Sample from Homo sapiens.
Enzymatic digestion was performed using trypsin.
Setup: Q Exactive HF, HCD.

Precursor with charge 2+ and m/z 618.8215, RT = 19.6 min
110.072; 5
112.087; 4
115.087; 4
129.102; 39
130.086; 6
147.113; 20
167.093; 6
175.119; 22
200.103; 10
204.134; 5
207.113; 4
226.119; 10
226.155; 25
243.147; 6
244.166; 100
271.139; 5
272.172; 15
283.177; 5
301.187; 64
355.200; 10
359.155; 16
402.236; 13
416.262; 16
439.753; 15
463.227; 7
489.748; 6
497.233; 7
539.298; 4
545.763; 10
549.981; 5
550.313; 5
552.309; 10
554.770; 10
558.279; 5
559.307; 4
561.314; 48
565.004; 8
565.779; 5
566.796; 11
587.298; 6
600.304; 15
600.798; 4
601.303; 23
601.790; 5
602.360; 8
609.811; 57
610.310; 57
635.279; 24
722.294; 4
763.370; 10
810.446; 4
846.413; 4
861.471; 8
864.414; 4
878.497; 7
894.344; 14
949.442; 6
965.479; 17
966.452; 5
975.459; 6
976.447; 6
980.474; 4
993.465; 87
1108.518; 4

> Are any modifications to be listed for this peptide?
None to report.

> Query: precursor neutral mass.
The value is 1235.628 Da, the product of (m/z − 1.00728) and 2.

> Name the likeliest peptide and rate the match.
1. AYREDKTEPK (good)

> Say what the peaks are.
147.113 = y1 | 244.166 = y2 | 602.360 = y5 | 846.413 = y7 | 635.279 = b5 | 763.370 = b6 | 864.414 = b7 | 993.465 = b8 | 497.233 = b8^2 | 545.763 = b9^2 | 129.102 = y1-H2O | 130.086 = y1-NH3 | 226.155 = y2-H2O | 355.200 = y3-H2O | 975.459 = b8-H2O | 976.447 = b8-NH3 | 207.113 = a2 | 609.811 = p-H2O^2 | 610.310 = p-NH3^2 | 112.087 = immonium R-NH3

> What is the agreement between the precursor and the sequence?
The calculated m/z comes out at 618.8146, for an error of +11.2 ppm.

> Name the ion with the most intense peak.
The signal at m/z 244.166 corresponds to y2, namely the last 2 residues (PK), charge 1+.

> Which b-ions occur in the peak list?
b5, b6, b7, b8 and b9.